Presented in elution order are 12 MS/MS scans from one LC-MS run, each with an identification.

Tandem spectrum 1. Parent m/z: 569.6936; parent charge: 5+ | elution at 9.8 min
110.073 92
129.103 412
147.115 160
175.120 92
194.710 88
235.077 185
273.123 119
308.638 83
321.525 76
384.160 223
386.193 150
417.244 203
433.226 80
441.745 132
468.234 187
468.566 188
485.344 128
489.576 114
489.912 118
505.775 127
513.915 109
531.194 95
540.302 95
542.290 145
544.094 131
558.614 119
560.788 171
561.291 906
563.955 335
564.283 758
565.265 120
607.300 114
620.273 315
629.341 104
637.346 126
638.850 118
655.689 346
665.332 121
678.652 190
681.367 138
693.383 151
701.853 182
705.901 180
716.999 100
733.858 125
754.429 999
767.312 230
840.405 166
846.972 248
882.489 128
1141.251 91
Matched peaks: 129.10 is y1-H2O, 147.12 is y1, 235.08 is b2, 273.12 is internal-TGN, 485.34 is y4, 620.27 is b6, 655.69 is y20+++, 693.38 is y21+++, 705.90 is y13++, 754.43 is y14++, 767.31 is b7, 846.97 is y16++, 882.49 is y17++
Candidates:
* SM(ox)ITGNM(ox)IGGSAGQPPKKDEAAGEPLKK - good, 90%
Elemental formula: C119H202N34O42S2
Calculated mass: 2843.4157 Da
Cleavages seen: 10 of 27

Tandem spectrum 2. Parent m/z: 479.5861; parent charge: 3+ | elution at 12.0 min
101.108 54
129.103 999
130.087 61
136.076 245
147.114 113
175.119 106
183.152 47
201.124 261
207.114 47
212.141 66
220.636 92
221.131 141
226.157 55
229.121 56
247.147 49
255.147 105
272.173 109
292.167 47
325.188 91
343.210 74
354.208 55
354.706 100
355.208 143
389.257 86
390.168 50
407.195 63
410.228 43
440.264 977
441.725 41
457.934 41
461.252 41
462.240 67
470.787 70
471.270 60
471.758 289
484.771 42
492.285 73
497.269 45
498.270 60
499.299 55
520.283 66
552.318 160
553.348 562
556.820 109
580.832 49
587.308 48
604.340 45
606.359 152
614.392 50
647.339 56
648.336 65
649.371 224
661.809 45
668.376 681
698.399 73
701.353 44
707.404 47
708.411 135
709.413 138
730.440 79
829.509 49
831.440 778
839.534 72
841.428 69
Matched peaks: 101.11 is a1, 136.08 is immonium Y, 175.12 is y1, 325.19 is y5++, 354.21 is b3-NH3, 389.26 is y3, 552.32 is y4, 587.31 is b5, 649.37 is y5, 701.35 is b6
Candidates:
* KIEDTNSPYITR - good, 90%
Elemental formula: C62H101N17O22
Calculated mass: 1435.7307 Da
Cleavages seen: 6 of 11
Probably co-isolated: M(ox)KISKYDLPAPR, 3+, precursor 478.93. Ions: 272.17 is y2, 343.21 is y3, 440.26 is y4, 553.35 is y5, 668.38 is y6, 831.44 is y7

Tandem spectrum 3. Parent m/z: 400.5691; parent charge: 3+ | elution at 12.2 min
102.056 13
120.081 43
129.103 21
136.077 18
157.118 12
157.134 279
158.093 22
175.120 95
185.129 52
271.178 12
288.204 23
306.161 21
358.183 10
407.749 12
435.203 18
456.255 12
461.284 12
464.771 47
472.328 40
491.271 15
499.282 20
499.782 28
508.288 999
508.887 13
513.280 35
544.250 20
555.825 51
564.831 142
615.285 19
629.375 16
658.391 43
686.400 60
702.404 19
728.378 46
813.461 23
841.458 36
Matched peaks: 102.06 is immonium E, 157.13 is a2, 158.09 is y1-NH3, 175.12 is y1, 185.13 is b2, 271.18 is y2-NH3, 288.20 is y2, 358.18 is internal-SNR, 407.75 is y7++, 456.26 is y8-NH3++, 464.77 is y8++, 472.33 is y4, 499.28 is y9-H2O++, 508.29 is y9++, 555.83 is y10-H2O++, 564.83 is y10++, 658.39 is y6, 728.38 is b7
Candidates:
* ALSNRGEALIR - firm, 99%
Elemental formula: C50H90N18O16
Calculated mass: 1198.6782 Da
Cleavages seen: 8 of 10

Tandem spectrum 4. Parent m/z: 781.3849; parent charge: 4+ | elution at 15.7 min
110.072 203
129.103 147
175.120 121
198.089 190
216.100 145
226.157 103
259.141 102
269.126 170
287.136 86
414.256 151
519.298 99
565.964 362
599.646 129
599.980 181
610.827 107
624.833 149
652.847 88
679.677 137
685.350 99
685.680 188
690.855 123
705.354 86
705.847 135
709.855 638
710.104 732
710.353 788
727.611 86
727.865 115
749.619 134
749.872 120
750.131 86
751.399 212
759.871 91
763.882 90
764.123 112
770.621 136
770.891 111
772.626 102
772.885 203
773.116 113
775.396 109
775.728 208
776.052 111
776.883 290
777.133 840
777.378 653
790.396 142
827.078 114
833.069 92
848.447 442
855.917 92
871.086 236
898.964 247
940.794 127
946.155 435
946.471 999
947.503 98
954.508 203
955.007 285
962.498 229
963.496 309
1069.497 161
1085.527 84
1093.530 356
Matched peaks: 110.07 is immonium H, 175.12 is y1, 198.09 is b3-H2O, 216.10 is b3, 259.14 is a4, 269.13 is b4-H2O, 287.14 is b4, 414.26 is y6++, 565.96 is y16+++, 599.65 is y17+++, 599.98 is y17+++ 13C, 685.35 is y19+++, 685.68 is y19+++ 13C, 727.61 is y27++++, 727.87 is y27++++ 13C, 751.40 is y14++, 776.88 is precursor-H2O++++, 777.13 is precursor-NH3++++, 777.38 is precursor-NH3++++ 13C, 848.45 is y16++, 871.09 is y24+++, 898.96 is y17++, 963.50 is y18++, 1069.50 is b11
Candidates:
* AGSAPKDQAQDQETHGGATSSAAEHFLRVR - good, 90%
Elemental formula: C129H204N44O47
Calculated mass: 3121.4925 Da
Cleavages seen: 10 of 29

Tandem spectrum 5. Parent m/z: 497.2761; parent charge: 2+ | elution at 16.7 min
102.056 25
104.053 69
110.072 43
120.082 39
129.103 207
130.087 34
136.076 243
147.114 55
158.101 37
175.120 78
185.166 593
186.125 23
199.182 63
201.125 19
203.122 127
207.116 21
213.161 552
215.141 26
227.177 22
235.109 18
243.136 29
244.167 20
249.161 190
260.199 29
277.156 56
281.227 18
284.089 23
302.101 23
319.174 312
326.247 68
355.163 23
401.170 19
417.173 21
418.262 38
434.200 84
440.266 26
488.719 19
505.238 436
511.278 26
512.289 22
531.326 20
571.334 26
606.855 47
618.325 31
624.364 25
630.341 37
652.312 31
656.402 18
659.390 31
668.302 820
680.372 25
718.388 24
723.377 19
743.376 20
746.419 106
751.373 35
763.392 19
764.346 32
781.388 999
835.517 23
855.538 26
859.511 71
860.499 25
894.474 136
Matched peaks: 136.08 is immonium Y, 175.12 is y1, 185.17 is a2, 199.18 is internal-LL-CO, 207.12 is internal-YA-CO, 213.16 is b2, 227.18 is internal-LL, 235.11 is internal-YA, 249.16 is internal-LY-CO, 277.16 is internal-LY, 319.17 is y3, 326.25 is b3, 417.17 is y4-NH3, 434.20 is y4, 505.24 is y5, 668.30 is y6, 781.39 is y7, 894.47 is y8
Candidates:
* VLLYADGSR - firm, 99%
Elemental formula: C44H72N12O14
Calculated mass: 992.5291 Da
Cleavages seen: 7 of 8

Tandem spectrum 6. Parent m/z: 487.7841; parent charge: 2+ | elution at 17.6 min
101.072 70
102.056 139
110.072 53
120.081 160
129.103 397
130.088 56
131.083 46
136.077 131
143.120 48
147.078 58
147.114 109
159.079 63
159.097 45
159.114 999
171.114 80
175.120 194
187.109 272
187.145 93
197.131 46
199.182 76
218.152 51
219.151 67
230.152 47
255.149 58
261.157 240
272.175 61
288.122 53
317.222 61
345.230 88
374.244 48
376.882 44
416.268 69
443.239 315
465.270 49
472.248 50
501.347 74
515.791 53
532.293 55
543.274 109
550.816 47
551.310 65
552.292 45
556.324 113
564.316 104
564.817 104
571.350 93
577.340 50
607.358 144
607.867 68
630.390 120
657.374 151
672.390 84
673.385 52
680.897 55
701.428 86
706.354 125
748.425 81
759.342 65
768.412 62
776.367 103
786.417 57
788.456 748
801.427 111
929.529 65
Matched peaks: 102.06 is immonium E, 129.10 is y1-H2O, 130.09 is y1-NH3, 147.11 is y1, 159.11 is a2, 187.11 is b2, 288.12 is internal-SAE, 317.22 is y3, 501.35 is y5, 630.39 is y6, 701.43 is y7, 788.46 is y8
Candidates:
* SVSAELAAVK - firm, 99%
Elemental formula: C42H75N11O15
Calculated mass: 973.5444 Da
Cleavages seen: 6 of 9
Probably co-isolated: TKALYVETIGNPR, 3+, precursor 487.94. Ions: 175.12 is y1, 230.15 is b2, 272.18 is y2, 443.24 is y4, 556.32 is y5, 577.34 is b5, 657.37 is y6, 786.42 is y7

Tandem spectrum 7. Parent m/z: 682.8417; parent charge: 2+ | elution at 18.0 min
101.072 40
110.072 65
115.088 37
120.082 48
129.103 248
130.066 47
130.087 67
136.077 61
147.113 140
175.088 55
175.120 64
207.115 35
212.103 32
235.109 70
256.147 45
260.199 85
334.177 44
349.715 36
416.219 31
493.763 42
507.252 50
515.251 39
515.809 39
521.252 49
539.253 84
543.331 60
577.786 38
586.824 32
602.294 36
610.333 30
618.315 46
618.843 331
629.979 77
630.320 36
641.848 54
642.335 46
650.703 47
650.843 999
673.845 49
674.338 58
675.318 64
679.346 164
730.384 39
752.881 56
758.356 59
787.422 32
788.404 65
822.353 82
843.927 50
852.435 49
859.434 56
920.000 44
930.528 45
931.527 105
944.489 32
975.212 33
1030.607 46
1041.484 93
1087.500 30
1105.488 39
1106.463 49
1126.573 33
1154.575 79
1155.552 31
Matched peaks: 129.10 is y1-H2O, 130.09 is y1-NH3, 147.11 is y1, 260.20 is y2, 543.33 is y4, 618.32 is y9++, 650.84 is precursor-CH4SO++, 673.85 is precursor-H2O++, 675.32 is b5, 758.36 is b6-CH4SO, 822.35 is b6, 1041.48 is b8-CH4SO, 1105.49 is b8, 1154.58 is b9-CH4SO
Candidates:
* ELREM(ox)M(ox)PWLK - good, 90%
Elemental formula: C60H97N15O17S2
Calculated mass: 1363.6628 Da
Cleavages seen: 5 of 9

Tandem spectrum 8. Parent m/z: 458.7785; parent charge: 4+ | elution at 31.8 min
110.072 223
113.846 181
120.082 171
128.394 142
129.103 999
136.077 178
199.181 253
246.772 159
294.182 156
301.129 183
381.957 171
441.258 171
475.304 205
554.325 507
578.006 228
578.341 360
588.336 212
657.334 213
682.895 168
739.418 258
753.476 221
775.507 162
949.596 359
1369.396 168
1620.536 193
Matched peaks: 110.07 is immonium H, 120.08 is immonium F, 129.10 is y1-H2O, 136.08 is immonium Y, 199.18 is a2, 294.18 is y2, 441.26 is y3, 475.30 is y8++, 739.42 is y12++, 753.48 is y6, 949.60 is y8
Candidates:
* LLKLDYHPVAIKFFK - good, 90%
Elemental formula: C92H142N20O19
Calculated mass: 1831.0760 Da
Cleavages seen: 5 of 14

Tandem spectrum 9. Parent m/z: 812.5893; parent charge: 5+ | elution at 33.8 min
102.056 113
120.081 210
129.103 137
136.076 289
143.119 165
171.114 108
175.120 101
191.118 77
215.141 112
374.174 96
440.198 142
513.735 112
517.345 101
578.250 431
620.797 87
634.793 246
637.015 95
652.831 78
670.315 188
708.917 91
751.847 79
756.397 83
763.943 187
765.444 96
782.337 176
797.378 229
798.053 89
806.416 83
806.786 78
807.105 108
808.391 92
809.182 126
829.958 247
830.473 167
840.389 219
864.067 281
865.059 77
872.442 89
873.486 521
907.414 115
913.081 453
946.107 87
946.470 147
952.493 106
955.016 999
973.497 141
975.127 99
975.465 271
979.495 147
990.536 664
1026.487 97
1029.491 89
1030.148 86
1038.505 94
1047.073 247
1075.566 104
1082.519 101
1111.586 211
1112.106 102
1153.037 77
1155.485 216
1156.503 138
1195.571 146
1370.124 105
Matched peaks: 102.06 is immonium E, 120.08 is immonium F, 136.08 is immonium Y, 143.12 is a2, 171.11 is b2, 175.12 is y1, 374.17 is y6-NH3++, 634.79 is y10-NH3++, 797.38 is y20+++, 809.18 is precursor-NH3^5, 840.39 is y21+++, 864.07 is y22+++, 872.44 is b10, 907.41 is y15-NH3++, 913.08 is y23+++, 946.11 is y24+++, 973.50 is b11, 975.13 is y25+++, 975.47 is y25+++ 13C, 1029.49 is y26+++, 1195.57 is y20++
Candidates:
* AVASAQSSLGTYSVFAESTQDQSAKQMFKDMSKDMQR - good, 90%
Elemental formula: C170H272N48O61S3
Calculated mass: 4057.8820 Da
Cleavages seen: 10 of 36

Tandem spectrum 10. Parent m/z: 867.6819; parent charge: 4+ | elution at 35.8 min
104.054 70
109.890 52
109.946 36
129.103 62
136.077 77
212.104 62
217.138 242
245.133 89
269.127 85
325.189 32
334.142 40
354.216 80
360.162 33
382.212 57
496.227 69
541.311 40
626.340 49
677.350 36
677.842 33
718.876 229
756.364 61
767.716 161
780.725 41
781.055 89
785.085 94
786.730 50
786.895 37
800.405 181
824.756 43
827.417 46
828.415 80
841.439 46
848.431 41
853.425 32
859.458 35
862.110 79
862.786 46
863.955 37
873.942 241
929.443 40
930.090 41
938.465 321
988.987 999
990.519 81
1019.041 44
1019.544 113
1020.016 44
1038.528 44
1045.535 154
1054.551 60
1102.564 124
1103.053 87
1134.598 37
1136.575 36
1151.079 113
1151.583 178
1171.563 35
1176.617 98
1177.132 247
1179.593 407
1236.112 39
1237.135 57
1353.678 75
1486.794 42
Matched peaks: 104.05 is immonium M, 136.08 is immonium Y, 334.14 is b3-H2O, 756.36 is y7, 827.42 is y8, 828.42 is y24+++, 990.52 is y19++, 1019.04 is y20++, 1045.54 is y21-H2O++, 1054.55 is y21++, 1176.62 is y23++, 1486.79 is y14
Candidates:
* YSTIGWNYMPFAGGSVIHPHLQALAGPEPSNR - good, 90%
Elemental formula: C158H231N43O44S
Calculated mass: 3466.6881 Da
Cleavages seen: 8 of 31

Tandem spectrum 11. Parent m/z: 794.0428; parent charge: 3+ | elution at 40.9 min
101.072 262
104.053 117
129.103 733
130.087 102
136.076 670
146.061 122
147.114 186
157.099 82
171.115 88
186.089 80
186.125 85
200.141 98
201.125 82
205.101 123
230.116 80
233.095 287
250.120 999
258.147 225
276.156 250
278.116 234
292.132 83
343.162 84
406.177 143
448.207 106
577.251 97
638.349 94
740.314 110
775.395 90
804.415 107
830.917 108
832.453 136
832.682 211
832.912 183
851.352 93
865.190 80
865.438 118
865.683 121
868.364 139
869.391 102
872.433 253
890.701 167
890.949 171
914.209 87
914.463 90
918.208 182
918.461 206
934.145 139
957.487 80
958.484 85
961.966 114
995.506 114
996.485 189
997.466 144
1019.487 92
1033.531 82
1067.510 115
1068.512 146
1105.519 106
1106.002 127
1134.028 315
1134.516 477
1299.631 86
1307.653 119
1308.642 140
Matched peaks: 101.07 is immonium Q, 104.05 is immonium M, 129.10 is y1-H2O, 130.09 is y1-NH3, 136.08 is immonium Y, 147.11 is y1, 171.12 is b2, 200.14 is a3, 343.16 is b4, 638.35 is y5, 830.92 is y13++, 961.97 is y15++, 1019.49 is y16++, 1105.52 is y18++, 1134.03 is y19++
Candidates:
* LGGDDFDQRVMDYMVSEFKK - good, 90%
Elemental formula: C104H158N26O34S2
Calculated mass: 2379.0875 Da
Cleavages seen: 7 of 19
Probably co-isolated: NYQTMLDLNAGKGPVYMRTEEAIANLAKQYEGDEK, 5+, precursor 792.99. Ions: 276.16 is y2, 278.12 is b2, 406.18 is b3, 448.21 is y4, 577.25 is y5, 740.31 is y6, 1067.51 is y9

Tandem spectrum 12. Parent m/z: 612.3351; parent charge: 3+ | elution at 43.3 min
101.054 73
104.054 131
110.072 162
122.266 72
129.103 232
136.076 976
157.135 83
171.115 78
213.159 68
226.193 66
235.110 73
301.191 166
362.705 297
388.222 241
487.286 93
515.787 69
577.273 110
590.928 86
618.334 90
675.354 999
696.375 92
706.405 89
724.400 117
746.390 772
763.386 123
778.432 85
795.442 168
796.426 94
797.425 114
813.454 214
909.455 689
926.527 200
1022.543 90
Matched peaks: 104.05 is immonium M, 129.10 is y1-H2O, 136.08 is immonium Y, 171.12 is b2, 213.16 is internal-LV, 235.11 is internal-YA, 301.19 is y3, 388.22 is y4, 487.29 is y5, 618.33 is y6, 675.35 is y7, 724.40 is b8-H2O, 746.39 is y8, 795.44 is b9-H2O, 796.43 is b9-NH3, 797.43 is y16++, 813.45 is b9, 909.46 is y9, 926.53 is b10, 1022.54 is y10
Candidates:
* LGANSLVSAIYAGMVSGPK - firm, 99%
Elemental formula: C81H135N21O25S
Calculated mass: 1833.9659 Da
Cleavages seen: 10 of 18

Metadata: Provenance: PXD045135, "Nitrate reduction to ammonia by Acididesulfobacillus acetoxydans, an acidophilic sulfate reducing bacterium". The material is from Acididesulfobacillus acetoxydans. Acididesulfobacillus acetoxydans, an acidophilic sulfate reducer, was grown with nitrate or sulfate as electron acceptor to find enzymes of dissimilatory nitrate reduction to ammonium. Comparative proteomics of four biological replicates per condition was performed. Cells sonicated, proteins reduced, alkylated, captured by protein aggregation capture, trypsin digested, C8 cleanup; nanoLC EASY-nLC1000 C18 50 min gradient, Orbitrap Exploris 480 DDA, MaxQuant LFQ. Recorded for this sample: strain: DSM 29876; material: cells; medium: anoxic basal medium with glycerol and yeast extract; time: mid-exponential phase; treatment: sulfate as electron acceptor (20 mM sulfate). Enzyme used for proteolysis: trypsin. Fragment spectra were generated by HCD and measured on Orbitrap Exploris 480.